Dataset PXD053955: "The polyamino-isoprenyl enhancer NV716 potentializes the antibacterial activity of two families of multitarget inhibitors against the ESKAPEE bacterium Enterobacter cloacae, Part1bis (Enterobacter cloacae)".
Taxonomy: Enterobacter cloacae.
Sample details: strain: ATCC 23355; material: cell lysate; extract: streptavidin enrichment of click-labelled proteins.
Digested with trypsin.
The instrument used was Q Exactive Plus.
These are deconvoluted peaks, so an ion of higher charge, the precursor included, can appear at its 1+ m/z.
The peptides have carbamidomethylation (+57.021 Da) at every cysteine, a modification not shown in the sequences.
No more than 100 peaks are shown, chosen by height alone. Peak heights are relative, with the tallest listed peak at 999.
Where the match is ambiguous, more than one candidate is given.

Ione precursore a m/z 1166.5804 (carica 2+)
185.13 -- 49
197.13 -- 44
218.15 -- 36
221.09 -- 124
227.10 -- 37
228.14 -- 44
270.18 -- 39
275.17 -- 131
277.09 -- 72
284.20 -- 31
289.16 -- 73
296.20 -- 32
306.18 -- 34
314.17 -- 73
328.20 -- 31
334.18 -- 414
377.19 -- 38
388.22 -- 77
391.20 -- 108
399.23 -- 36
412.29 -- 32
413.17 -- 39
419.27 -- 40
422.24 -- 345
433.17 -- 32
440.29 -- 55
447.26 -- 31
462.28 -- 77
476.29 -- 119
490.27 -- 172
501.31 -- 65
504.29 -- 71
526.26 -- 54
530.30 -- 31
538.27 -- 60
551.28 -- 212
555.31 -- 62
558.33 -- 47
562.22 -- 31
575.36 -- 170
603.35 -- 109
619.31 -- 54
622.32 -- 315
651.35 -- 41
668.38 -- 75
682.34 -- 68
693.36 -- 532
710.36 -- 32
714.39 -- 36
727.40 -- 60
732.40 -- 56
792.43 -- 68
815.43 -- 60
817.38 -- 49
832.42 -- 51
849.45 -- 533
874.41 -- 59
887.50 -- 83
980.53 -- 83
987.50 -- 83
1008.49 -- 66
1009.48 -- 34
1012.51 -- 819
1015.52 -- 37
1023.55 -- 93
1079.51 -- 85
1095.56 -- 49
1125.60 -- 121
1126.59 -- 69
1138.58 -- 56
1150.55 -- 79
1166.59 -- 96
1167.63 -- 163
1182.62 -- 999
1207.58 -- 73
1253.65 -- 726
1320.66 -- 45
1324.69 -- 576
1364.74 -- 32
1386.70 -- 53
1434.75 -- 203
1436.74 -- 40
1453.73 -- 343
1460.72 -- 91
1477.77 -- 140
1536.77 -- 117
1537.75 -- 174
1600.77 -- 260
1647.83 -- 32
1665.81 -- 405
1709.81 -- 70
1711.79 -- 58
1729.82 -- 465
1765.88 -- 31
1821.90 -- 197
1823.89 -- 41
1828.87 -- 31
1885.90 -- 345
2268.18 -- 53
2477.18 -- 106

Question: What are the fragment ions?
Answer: 218.15 y2; 275.17 y3; 422.24 y4; 551.28 y5; 622.32 y6; 693.36 y7; 792.43 y8; 849.45 y9; 1012.51 y10; 1125.60 y11; 1182.62 y12; 1253.65 y13; 1324.69 y14; 1453.73 y15; 1600.77 y16; 1729.82 y17; 1828.87 y18; 1885.90 y19; 221.09 b2; 334.18 b3; 447.26 b4; 504.29 b5; 603.35 b6; 732.40 b7; 1079.51 b10; 1150.55 b11; 1320.66 b13; 832.42 y9-NH3; 1536.77 y16-CH4SO; 1665.81 y17-CH4SO; 1711.79 y17-H2O; 1821.90 y19-CH4SO; 714.39 b7-H2O; 815.43 b8-CH4SO; 306.18 a3; 419.27 a4; 476.29 a5; 575.36 a6; 228.14 internal GVA; 270.18 internal LGV; 277.09 internal EM[Oxidation]; 284.20 internal GIL; 391.20 internal GIYG; 399.23 internal LGVE; 433.17 internal GVEM[Oxidation]

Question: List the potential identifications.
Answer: YGILGVEM[Oxidation]EAAGIYGVAAEFGAK, 99%

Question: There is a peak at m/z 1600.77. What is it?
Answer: The peak at m/z 1600.77 is the ion y16, which here means the last 16 residues (MEAAGIYGVAAEFGAK), charge 1+.